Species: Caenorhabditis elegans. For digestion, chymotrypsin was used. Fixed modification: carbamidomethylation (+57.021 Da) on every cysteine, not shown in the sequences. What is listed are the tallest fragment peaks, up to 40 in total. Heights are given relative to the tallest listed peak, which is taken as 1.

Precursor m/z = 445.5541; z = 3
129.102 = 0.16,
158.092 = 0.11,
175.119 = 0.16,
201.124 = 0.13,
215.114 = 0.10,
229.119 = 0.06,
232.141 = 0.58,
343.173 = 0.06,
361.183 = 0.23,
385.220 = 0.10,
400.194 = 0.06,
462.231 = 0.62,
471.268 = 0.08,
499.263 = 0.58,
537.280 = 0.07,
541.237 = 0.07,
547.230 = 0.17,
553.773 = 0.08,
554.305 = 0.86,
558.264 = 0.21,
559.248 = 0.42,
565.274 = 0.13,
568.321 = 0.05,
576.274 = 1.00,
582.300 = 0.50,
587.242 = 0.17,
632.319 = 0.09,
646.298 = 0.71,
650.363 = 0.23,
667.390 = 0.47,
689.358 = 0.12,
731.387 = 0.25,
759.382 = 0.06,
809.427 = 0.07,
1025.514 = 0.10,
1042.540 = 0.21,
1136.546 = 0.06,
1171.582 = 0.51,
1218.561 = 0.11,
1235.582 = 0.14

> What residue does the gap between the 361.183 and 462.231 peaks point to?
A gap of 101.048 fits threonine (T), residue mass 101.048.

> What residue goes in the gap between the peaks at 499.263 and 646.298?
For a gap of 147.035, the match is methionine (M) with oxidation, with residue mass 147.035.

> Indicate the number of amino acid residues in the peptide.
It has 11 residues.

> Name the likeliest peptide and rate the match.
* VERNM[+15.9949]INTEGR	secure

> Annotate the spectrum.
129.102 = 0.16 n/a,
158.092 = 0.11 y1-NH3,
175.119 = 0.16 y1,
201.124 = 0.13 a2,
215.114 = 0.10 y2-NH3,
229.119 = 0.06 b2,
232.141 = 0.58 y2,
343.173 = 0.06 y3-H2O,
361.183 = 0.23 y3,
385.220 = 0.10 b3,
400.194 = 0.06 int ERN,
462.231 = 0.62 y4,
471.268 = 0.08 a4,
499.263 = 0.58 b4,
537.280 = 0.07 n/a,
541.237 = 0.07 n/a,
547.230 = 0.17 int ERNM[+15.9949],
553.773 = 0.08 y9 2+,
554.305 = 0.86 n/a,
558.264 = 0.21 y5-H2O,
559.248 = 0.42 y5-NH3,
565.274 = 0.13 n/a,
568.321 = 0.05 n/a,
576.274 = 1.00 y5,
582.300 = 0.50 b5-CH4SO,
587.242 = 0.17 n/a,
632.319 = 0.09 n/a,
646.298 = 0.71 b5,
650.363 = 0.23 n/a,
667.390 = 0.47 n/a,
689.358 = 0.12 y6,
731.387 = 0.25 a6,
759.382 = 0.06 b6,
809.427 = 0.07 b7-CH4SO,
1025.514 = 0.10 n/a,
1042.540 = 0.21 y9-CH4SO,
1136.546 = 0.06 n/a,
1171.582 = 0.51 y10-CH4SO,
1218.561 = 0.11 y10-NH3,
1235.582 = 0.14 y10

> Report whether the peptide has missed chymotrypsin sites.
The peptide contains none.